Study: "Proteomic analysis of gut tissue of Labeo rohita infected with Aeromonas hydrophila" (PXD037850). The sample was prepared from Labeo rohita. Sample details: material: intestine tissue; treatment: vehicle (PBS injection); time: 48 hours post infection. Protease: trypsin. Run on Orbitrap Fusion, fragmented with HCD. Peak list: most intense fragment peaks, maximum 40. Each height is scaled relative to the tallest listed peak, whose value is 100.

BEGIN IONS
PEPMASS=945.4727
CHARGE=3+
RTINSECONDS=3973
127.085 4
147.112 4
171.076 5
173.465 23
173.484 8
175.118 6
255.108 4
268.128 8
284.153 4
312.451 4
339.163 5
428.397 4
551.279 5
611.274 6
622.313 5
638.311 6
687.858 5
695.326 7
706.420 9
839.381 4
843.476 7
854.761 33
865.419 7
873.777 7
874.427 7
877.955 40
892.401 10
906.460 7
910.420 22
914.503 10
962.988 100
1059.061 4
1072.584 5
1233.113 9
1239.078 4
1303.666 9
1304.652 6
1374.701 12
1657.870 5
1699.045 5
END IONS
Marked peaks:
171.08: int P[Oxidation]G
175.12: y1
255.11: b4-H2O
268.13: int GPP[Oxidation]
339.16: int PP[Oxidation]GA
551.28: int P[Oxidation]GPP[Oxidation]GI
611.27: b8
687.86: y14^2
706.42: y6
843.48: y7
877.96: y18^2
892.40: b11-H2O
906.46: y19^2
910.42: b11
962.99: y20^2
1072.58: y10
1233.11: y26^2
1303.67: y13
1374.70: y14
Best match: GASGPP[Oxidation]GAEGIP[Oxidation]GPP[Oxidation]GIAGSSSAAHGFLITR
Confidence in the match: 35%
Observed mass: 2833.396 Da